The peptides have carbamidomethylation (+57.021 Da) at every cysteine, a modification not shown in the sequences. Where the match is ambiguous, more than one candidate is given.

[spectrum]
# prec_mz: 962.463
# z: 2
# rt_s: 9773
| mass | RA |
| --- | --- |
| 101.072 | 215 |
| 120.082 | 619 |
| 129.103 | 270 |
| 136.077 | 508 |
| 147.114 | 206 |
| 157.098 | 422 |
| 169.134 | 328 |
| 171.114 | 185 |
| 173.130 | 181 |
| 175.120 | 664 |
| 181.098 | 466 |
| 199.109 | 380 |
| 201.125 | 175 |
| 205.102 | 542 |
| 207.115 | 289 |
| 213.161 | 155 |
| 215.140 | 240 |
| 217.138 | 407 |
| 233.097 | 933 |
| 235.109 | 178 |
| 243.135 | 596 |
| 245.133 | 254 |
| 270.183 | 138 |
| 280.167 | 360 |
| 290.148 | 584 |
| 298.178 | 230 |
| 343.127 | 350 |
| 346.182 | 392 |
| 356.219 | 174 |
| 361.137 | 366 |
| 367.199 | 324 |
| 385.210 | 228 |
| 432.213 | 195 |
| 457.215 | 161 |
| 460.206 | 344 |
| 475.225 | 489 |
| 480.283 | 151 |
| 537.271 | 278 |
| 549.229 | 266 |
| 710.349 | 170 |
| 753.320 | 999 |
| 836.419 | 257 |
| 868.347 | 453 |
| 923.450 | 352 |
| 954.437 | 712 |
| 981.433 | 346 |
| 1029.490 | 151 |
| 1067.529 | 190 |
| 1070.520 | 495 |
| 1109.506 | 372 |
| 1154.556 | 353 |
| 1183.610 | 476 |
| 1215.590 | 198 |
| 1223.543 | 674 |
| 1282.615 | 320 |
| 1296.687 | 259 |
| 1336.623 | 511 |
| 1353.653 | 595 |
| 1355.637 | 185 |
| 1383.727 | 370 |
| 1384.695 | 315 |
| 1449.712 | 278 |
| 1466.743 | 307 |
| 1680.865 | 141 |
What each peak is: Imm-Q at 101.072, Imm-F at 120.082, y1 at 175.120, a2 at 205.102, b2 at 233.097, y2 at 290.148, b3 at 346.182, internal LEL at 356.219, b4-H2O at 457.215, b4 at 475.225, y5 at 549.229, y7 at 753.320, y8 at 868.347, y9 at 981.433, y11 at 1223.543, y12 at 1336.623, y13 at 1449.712
Proposed peptide: TMLELLNQLDGFGSDDR 99%
Modified residues: none
Formula: C81H130N22O30S
Matched intensity: 37%
Backbone bonds with an ion: 11 of 16
Source protein: 26S proteasome regulatory subunit 6A (RPT5, A0A1D8PMQ4)
Position in protein: 299-315
Species: Candida albicans
Probably co-isolated: IMPTVSILFSGEIDQFK/2 at m/z 963.01, with y1 at 147.114, b2 at 245.133, y4 at 537.271, y7 at 836.419, y8 at 923.450, y9 at 1070.520, y10 at 1183.610, y11 at 1296.687, y12 at 1383.727

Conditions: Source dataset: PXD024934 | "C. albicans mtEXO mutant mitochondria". This one is from Candida albicans. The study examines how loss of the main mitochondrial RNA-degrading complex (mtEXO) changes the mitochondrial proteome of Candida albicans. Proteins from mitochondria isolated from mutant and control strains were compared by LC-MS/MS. Experimental condition: material: isolated mitochondria; extract: FASP trypsin digest. Proteolytic enzyme: trypsin. Spectra from LTQ Orbitrap Elite, fragmentation method HCD.